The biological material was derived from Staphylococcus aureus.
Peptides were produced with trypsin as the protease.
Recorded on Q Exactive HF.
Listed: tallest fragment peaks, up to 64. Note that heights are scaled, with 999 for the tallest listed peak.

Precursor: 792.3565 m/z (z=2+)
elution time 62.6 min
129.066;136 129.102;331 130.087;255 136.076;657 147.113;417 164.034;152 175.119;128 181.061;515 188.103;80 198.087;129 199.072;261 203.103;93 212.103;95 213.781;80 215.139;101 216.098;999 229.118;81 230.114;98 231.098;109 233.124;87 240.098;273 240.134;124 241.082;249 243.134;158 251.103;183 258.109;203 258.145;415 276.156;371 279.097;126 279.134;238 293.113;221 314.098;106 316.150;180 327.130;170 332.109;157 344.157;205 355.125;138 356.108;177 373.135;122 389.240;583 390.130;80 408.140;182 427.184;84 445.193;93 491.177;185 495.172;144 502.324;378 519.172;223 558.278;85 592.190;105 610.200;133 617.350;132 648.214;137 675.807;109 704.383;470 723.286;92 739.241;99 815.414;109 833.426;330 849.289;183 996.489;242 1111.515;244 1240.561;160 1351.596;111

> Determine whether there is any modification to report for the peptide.
No reportable modification.

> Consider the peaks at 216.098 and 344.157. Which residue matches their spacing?
The residue matching the gap of 128.059 is glutamine (Q), residue mass 128.059.

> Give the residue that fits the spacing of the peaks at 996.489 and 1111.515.
The interval measures 115.026 and matches aspartate (D), residue mass 115.027.

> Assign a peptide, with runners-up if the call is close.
{"SQQEDYESDILEK": "secure"}

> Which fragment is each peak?
y1-H2O = 129.10; y1-NH3 = 130.09; imm. Y = 136.08; y1 = 147.11; a2 = 188.10; b2-H2O = 198.09; b2-NH3 = 199.07; internal LE-CO = 215.14; b2 = 216.10; internal DI = 229.12; internal QE-CO = 230.11; internal QE-H2O = 240.10; internal LE = 243.13; internal DY-CO = 251.10; internal QE = 258.11; y2-H2O = 258.15; y2 = 276.16; internal DY = 279.10; internal YE = 293.11; internal ESD-H2O = 314.10; internal SDI = 316.15; b3-NH3 = 327.13; internal ESD = 332.11; b3 = 344.16; internal QED-H2O = 355.13; internal QED = 373.14; y3 = 389.24; internal EDY-H2O = 390.13; internal EDY = 408.14; internal ESDI = 445.19; internal DYES = 495.17; y4 = 502.32; y5 = 617.35; y11-H2O++ = 675.81; y6 = 704.38; y7-H2O = 815.41; y7 = 833.43; y8 = 996.49; y9 = 1111.52; y10 = 1240.56; y11-NH3 = 1351.60

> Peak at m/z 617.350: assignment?
Assignment for m/z 617.350: y5, i.e. the last 5 residues (DILEK), charge 1+.

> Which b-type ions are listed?
b2 and b3.

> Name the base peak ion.
The signal at m/z 216.098 corresponds to b2, namely the first 2 residues (SQ), charge 1+.